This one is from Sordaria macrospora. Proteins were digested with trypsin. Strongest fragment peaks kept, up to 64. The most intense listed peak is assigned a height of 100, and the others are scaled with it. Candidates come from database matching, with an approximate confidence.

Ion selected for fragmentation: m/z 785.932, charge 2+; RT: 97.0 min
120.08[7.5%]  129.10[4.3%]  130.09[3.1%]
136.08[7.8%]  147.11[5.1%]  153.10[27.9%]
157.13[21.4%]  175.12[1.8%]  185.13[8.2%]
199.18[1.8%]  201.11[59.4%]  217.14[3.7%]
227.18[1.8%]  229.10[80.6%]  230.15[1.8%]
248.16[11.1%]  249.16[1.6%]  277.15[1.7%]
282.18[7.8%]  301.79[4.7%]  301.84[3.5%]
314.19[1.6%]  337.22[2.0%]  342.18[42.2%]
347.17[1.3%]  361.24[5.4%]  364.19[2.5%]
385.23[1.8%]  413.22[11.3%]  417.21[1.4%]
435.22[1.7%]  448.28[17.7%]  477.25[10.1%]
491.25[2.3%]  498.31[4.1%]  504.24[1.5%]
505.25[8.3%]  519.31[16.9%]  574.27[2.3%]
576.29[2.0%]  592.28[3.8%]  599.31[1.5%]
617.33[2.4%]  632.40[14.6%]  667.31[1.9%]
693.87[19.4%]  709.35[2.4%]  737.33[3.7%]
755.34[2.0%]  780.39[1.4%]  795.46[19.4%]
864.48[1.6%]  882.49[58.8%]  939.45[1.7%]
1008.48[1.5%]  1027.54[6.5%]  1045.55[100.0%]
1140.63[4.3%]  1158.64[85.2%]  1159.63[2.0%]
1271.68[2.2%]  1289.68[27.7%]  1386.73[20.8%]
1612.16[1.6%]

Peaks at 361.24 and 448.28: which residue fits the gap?
The interval measures 87.04 and matches serine (S), residue mass 87.03.

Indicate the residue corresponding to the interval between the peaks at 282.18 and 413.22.
The distance between the peaks is 131.04, which fits the residue mass of methionine (M), 131.04.

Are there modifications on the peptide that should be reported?
No, there is none to report.

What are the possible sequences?
ALPMLYSYLASLTK, probability 99%

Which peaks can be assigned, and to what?
1045.55  y9
1158.64  y10
229.10  PM internal
201.11  PM-CO internal
882.49  y8
342.18  LPM internal
1289.68  y11
157.13  a2
1386.73  y12
795.46  y7
693.87  y12^2+
448.28  y4
519.31  y5
632.40  y6
413.22  b4
248.16  y2
505.25  PMLY internal
185.13  b2
282.18  b3
136.08  imm. Y
1027.54  y9-H2O
361.24  y3
147.11  y1
129.10  y1-H2O
1140.63  y10-H2O
592.28  PMLYS internal
130.09  y1-NH3
364.19  LYS internal
230.15  y2-H2O
385.23  a4
277.15  LY internal
435.22  SYLA internal
249.16  LY-CO internal
864.48  y8-H2O

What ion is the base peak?
The peak at m/z 1045.55 belongs to y9, i.e. the last 9 residues (YSYLASLTK), charge 1+.

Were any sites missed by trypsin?
The peptide contains none.

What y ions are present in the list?
y1, y2, y3, y4, y5, y6, y7, y8, y9, y10, y11 and y12.